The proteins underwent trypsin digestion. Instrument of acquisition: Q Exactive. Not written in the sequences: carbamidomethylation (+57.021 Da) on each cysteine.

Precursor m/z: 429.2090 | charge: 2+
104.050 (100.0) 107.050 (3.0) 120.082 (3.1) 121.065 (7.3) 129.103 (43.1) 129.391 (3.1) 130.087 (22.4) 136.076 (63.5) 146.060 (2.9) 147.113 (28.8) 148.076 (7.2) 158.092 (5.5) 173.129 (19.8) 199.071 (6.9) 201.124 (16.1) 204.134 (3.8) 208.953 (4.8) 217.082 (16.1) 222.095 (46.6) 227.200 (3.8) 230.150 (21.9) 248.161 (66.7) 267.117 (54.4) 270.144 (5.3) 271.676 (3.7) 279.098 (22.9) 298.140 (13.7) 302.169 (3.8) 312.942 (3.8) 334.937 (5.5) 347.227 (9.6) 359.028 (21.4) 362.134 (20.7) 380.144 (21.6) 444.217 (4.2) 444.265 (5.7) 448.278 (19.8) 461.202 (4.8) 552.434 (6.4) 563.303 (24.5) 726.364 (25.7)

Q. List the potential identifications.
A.
1. MYDTVTK (prob. 0.99)

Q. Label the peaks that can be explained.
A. [(104.050, "imm(M)"), (129.103, "y1-H2O"), (130.087, "y1-NH3"), (136.076, "imm(Y)"), (147.113, "y1"), (173.129, "internal TV-CO"), (199.071, "internal DT-H2O"), (201.124, "internal TV"), (217.082, "internal DT"), (230.150, "y2-H2O"), (248.161, "y2"), (267.117, "a2"), (279.098, "internal YD"), (302.169, "internal TVT"), (347.227, "y3"), (362.134, "internal YDT-H2O"), (380.144, "internal YDT"), (448.278, "y4"), (563.303, "y5"), (726.364, "y6")]

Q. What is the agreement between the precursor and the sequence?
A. The computed m/z is 429.2073; the error is therefore +4.0 ppm.

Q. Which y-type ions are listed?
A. y1, y2, y3, y4, y5 and y6.

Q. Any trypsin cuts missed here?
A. No, none.